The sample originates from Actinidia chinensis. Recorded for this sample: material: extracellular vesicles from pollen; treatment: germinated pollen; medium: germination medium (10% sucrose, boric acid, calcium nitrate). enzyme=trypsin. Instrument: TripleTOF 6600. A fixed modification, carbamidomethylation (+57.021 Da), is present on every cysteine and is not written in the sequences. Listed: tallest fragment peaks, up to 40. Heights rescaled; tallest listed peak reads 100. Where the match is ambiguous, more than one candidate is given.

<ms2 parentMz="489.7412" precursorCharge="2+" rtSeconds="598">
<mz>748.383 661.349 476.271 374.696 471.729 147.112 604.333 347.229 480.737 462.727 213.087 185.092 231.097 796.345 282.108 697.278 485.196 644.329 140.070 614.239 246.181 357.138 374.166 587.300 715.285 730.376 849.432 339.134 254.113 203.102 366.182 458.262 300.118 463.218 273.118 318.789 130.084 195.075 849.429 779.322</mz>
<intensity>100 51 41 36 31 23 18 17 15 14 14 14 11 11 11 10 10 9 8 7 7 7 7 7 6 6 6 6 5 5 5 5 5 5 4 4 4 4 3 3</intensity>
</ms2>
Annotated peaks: 130.084 = y1-17, 147.112 = y1, 203.102 = a2, 213.087 = b2-18, 231.097 = b2, 246.181 = y2, 273.118 = internal SGQ, 300.118 = b3-18, 347.229 = y3, 357.138 = b4-18, 366.182 = y7-17^2, 374.166 = internal TSGQ, 374.696 = y7^2, 458.262 = y4-18, 476.271 = y4, 480.737 = prec-18^2, 485.196 = b5-18, 587.300 = y5-17, 604.333 = y5, 614.239 = b6-18, 644.329 = y6-17, 661.349 = y6, 715.285 = b7-18, 730.376 = y7-18, 748.383 = y7, 849.432 = y8
Sequences that fit:
* ETSGQETVK (very high, 99%)
Modified residues: none | Chemical formula: C39H67N11O18 | Calculated mass: 977.4666 Da | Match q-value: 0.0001 | Source protein: Proteasome subunit alpha type (CEY00_Acc01080, A0A2R6S2S7) | Location: 180-188 | Organism: Actinidia chinensis | Order taken from the database: none